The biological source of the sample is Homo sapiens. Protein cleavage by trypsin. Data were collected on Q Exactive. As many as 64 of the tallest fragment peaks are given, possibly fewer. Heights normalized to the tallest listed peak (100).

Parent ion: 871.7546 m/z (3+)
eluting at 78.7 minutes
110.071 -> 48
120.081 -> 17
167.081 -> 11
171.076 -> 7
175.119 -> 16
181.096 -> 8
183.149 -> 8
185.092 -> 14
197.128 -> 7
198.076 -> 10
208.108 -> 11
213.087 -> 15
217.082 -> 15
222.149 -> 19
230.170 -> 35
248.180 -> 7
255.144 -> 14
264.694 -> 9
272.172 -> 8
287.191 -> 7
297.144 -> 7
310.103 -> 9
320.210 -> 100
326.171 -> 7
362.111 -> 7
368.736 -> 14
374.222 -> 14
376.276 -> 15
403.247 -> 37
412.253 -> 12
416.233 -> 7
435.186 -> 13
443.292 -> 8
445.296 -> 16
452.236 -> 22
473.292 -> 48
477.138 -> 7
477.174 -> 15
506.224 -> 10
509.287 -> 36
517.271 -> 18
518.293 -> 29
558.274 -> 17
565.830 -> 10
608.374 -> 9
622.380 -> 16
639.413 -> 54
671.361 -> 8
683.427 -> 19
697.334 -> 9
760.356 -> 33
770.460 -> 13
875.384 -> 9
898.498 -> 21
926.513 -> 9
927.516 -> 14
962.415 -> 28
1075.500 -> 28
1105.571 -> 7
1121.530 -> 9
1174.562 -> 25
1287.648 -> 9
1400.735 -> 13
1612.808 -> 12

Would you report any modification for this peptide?
Yes, the peptide carries a TMT 6/10/11-plex tag on the N-terminus, phosphorylation on T4 and phosphorylation on S6.

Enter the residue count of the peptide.
It has 21 residues.

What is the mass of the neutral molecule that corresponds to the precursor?
That works out to 2612.242 Da: (m/z − 1.00728) × 3.

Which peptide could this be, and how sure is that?
(tmt)-GRLT(ph)PS(ph)PDIIVLSDNEASSPR, 0.99

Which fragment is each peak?
m/z 167.081: SP-18 internal
m/z 175.119: y1
m/z 185.092: SP internal
m/z 213.087: PD internal
m/z 222.149: b2(2+)
m/z 230.170: intact tag
m/z 255.144: y2-17
m/z 272.172: y2
m/z 287.191: b1
m/z 320.210: b4-98(2+)
m/z 326.171: PDI internal
m/z 362.111: PS(ph)P internal
m/z 368.736: b5-98(2+)
m/z 443.292: b2
m/z 452.236: b6-98(2+)
m/z 477.138: PS(ph)PD internal
m/z 517.271: y5
m/z 558.274: b8-98(2+)
m/z 639.413: b4-98
m/z 671.361: b10-98(2+)
m/z 760.356: y7
m/z 875.384: y8
m/z 962.415: y9
m/z 1075.500: y10
m/z 1174.562: y11
m/z 1287.648: y12
m/z 1400.735: y13
m/z 1612.808: y15

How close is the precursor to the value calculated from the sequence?
The error is -1.2 ppm, given a calculated m/z of 871.7556.

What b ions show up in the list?
b1 and b2.

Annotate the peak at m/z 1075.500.
Peak m/z 1075.500 -> y10: the last 10 residues (LSDNEASSPR), charge 1+.

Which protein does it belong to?
Transcriptional repressor p66-beta (GATAD2B, Q8WXI9), residues 117 to 137.